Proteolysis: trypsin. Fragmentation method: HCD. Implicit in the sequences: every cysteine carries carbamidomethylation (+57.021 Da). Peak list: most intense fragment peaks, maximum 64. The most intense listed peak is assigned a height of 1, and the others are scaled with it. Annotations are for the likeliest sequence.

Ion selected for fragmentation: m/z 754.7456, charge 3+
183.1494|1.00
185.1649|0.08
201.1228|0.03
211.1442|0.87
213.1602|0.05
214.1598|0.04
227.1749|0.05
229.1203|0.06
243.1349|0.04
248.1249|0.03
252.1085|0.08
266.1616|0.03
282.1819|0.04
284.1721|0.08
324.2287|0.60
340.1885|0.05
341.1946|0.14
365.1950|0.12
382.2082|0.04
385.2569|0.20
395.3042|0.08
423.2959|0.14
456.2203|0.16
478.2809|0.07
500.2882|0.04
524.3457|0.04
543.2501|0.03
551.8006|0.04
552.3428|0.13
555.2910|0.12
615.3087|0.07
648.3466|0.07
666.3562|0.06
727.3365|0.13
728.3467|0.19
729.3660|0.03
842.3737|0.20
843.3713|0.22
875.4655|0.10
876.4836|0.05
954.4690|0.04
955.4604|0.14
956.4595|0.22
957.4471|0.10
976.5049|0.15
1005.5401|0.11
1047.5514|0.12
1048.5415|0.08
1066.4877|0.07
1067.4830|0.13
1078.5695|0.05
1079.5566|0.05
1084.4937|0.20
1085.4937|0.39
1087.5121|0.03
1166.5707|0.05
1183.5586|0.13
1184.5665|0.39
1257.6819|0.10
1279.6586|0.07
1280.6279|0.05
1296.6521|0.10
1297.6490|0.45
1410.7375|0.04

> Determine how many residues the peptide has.
It contains 20 residues.

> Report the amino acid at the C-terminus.
R (arginine).

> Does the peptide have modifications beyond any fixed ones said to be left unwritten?
No modifications to list.

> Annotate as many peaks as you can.
- 252.1085: b2+
- 365.1950: b3+
- 382.2082: b7++
- 385.2569: y3+
- 478.2809: b4+
- 500.2882: y4+
- 551.8006: b10++
- 615.3087: y5+
- 648.3466: b6-H2O+
- 666.3562: b6+
- 875.4655: y7+
- 876.4836: b8+
- 976.5049: y8+
- 1005.5401: b9+
- 1047.5514: y9+
- 1257.6819: y11+

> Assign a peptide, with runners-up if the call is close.
NHIISTPLEPLATFLDDPLR
Chance of being right: 99%